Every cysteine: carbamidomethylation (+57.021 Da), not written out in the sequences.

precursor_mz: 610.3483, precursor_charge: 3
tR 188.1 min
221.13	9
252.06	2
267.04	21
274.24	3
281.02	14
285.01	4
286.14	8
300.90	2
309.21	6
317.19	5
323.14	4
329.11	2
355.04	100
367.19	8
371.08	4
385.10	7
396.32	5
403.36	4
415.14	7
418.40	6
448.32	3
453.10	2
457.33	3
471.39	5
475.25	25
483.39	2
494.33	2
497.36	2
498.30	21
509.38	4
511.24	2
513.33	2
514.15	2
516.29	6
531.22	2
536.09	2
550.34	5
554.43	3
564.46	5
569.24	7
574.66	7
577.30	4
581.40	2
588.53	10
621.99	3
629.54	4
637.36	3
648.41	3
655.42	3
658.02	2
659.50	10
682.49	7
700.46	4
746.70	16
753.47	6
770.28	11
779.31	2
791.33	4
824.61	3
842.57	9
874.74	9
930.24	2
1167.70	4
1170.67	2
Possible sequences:
#1 EAAMIALAALQSAIGTAVK | 99%
Modifications: none; Calculated monoisotopic mass: 1828.0128 Da; Share of listed intensity explained: 31%; Species: Leishmania donovani; Stretches of unproven order: E1-M4, A6-L7, A17-K19
Assigned peaks: 317.19 -> y3 | 403.36 -> b4 | 418.40 -> y4 | 457.33 -> y5-H2O | 475.25 -> y5 | 494.33 -> y10++ | 498.30 -> b5-H2O | 516.29 -> b5 | 588.53 -> y6 | 659.50 -> y7 | 682.49 -> b7-H2O | 700.46 -> b7 | 746.70 -> y8 | 753.47 -> b8-H2O | 842.57 -> b9 | 874.74 -> y9 | 1170.67 -> b12

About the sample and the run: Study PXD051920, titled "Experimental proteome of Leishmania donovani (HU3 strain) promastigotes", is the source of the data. Origin (species): Leishmania donovani. Peptides were generated by digestion with trypsin. Acquisition instrument: LTQ Orbitrap Velos. The fragment scans are low resolution (about ±0.5 m/z).